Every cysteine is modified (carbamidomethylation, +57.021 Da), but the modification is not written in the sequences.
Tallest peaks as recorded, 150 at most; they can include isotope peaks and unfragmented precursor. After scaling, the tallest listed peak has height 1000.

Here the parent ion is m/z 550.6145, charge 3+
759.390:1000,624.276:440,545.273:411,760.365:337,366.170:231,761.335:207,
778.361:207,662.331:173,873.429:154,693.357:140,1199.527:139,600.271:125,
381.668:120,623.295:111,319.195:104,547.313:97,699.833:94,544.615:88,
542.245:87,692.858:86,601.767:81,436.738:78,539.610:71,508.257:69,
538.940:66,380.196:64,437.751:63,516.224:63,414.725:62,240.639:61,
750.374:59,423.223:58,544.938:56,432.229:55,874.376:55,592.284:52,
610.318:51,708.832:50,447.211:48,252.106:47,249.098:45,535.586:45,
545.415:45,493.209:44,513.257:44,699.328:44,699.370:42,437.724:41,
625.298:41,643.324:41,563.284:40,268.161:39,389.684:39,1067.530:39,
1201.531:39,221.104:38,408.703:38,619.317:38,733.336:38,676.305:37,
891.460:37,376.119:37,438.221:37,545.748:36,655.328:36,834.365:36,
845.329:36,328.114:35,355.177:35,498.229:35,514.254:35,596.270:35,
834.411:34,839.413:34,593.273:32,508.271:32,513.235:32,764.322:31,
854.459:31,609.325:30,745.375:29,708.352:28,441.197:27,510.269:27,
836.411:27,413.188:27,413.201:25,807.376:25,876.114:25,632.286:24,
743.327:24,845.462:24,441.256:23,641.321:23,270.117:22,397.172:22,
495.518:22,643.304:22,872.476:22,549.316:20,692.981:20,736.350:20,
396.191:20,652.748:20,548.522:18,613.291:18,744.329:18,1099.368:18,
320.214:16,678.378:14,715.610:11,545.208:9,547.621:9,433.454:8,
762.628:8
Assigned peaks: y3 +TAK = 319.195, y5 +DI = 547.313, y6 +D = 662.331, y7 +P = 759.390, y7++ = 380.196, y8 +L = 872.476, y8++ = 436.738, y11++ +IDH = 619.317, y12++ +F = 692.858, b3 +QHF = 413.188, b6 +IDH = 778.361, b6++ = 389.684, b7 +L = 891.460, y8-H2O = 854.459, y11-H2O++ = 610.318, b2-NH3 = 249.098, b4-H2O = 508.271, b5-H2O = 623.295, b5-NH3 = 624.276, b6-H2O = 760.365, b6-NH3 = 761.335, b7-H2O = 873.429, b10-NH3 = 1201.531, parent-H2O+++ = 544.615, parent-NH3+++ = 544.938, PDD internal = 328.114, LPDD internal = 441.197, PDDIT internal = 542.245, y12++ isotope = 693.357
Likeliest peptide: QHFIDHLPDDITAK
Confidence: 99%
Also possible: none in contention
PTMs: none | Molecular formula: C74H112N20O23 | Protein match: Aminopeptidase N (SAMN05444388_101383, A0A1M5GEV9) | Protein positions: 509-522

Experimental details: Organism: Flavobacterium johnsoniae. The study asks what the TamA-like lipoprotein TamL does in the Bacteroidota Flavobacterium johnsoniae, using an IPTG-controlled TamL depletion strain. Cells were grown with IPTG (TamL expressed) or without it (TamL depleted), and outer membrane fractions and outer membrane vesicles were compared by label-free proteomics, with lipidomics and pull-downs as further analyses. Experimental condition: medium: CYE medium. Cleaved with trypsin. Measured on timsTOF Pro.